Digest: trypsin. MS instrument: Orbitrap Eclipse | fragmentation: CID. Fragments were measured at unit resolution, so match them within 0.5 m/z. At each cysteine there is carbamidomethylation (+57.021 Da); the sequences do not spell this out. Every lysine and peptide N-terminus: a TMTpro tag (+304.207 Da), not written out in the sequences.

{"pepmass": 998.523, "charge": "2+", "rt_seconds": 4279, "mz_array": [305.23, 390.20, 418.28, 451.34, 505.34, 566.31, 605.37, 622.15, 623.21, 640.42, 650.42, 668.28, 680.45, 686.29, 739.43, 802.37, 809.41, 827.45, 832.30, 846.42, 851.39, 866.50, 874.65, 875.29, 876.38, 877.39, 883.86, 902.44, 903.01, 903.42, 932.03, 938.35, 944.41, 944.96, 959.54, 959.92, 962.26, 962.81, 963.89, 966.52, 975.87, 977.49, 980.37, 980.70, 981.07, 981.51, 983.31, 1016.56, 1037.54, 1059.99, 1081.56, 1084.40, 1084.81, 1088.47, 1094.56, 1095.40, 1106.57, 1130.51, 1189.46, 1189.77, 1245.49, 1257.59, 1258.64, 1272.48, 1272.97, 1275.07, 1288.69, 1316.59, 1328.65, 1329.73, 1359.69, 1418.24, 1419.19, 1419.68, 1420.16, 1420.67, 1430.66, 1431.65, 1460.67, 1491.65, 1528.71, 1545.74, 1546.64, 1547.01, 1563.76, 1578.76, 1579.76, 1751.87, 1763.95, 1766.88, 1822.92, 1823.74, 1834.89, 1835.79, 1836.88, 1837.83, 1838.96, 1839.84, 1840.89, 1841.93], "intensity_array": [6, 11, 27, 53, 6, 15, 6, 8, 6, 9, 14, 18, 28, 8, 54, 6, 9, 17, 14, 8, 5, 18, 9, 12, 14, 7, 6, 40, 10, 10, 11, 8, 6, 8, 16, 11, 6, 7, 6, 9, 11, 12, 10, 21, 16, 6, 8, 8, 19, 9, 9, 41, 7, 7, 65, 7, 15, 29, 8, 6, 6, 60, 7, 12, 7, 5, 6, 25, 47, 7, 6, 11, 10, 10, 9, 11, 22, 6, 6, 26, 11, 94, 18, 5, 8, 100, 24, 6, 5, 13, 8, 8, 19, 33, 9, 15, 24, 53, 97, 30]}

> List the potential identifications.
ISYAYGGNWNDK [99%]

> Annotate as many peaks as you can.
451.34 y1 | 566.31 y2 | 680.45 y3 | 866.50 y4 | 980.37 y5 | 1037.54 y6 | 1094.56 y7 | 1257.59 y8 | 1328.65 y9 | 1491.65 y10 | 1578.76 y11 | 418.28 b1 | 505.34 b2 | 668.28 b3 | 739.43 b4 | 902.44 b5 | 959.54 b6 | 1016.56 b7 | 1130.51 b8 | 1316.59 b9 | 1430.66 b10 | 1545.74 b11 | 650.42 b3-H2O | 1528.71 b11-NH3 | 390.20 a1 | 640.42 a3 | 1288.69 a9 | 1095.40 y7 iso1 | 1258.64 y8 iso1 | 1329.73 y9 iso1 | 1431.65 b10 iso1 | 1546.64 b11 iso1 | 1579.76 y11 iso1